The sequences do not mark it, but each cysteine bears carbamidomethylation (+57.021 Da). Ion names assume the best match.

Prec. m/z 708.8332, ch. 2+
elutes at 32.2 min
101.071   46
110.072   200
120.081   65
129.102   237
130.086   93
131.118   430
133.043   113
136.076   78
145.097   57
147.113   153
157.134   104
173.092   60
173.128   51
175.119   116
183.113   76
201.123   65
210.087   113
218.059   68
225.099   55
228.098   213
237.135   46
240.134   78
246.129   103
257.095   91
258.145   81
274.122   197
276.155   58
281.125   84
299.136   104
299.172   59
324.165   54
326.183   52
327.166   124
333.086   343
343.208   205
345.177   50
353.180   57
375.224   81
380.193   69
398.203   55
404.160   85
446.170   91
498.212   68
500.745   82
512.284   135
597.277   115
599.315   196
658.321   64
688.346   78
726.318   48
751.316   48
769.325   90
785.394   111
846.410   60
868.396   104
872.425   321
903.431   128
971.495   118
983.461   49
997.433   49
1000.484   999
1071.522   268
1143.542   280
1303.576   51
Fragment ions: immonium H (110.072), y1-H2O (129.102), y1-NH3 (130.086), immonium C(cam) (133.043), y1 (147.113), a2 (246.129), y2-H2O (258.145), b2 (274.122), y2 (276.155), int(SHV) (324.165), int(CGD) (333.086), y3 (375.224), b4 (446.170), int(SWSH) (498.212), y4 (512.284), y5 (599.315), y6 (785.394), y7 (872.425), y8 (971.495), y10 (1143.542), y11 (1303.576)
Match: LCGDVSWSHVEK - high
PTMs: only the fixed ones
Elemental formula: C61H93N17O20S
Theoretical neutral mass: 1415.6503 Da
Mass error: +1.1 ppm
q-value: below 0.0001
Protein's organism: Ovis aries
Observed mass: 1415.652 Da

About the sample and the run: The sample was prepared from Ovis aries. Conditions of this sample: strain: hair sheep. The digest was prepared with trypsin. Data acquired on Q Exactive Plus.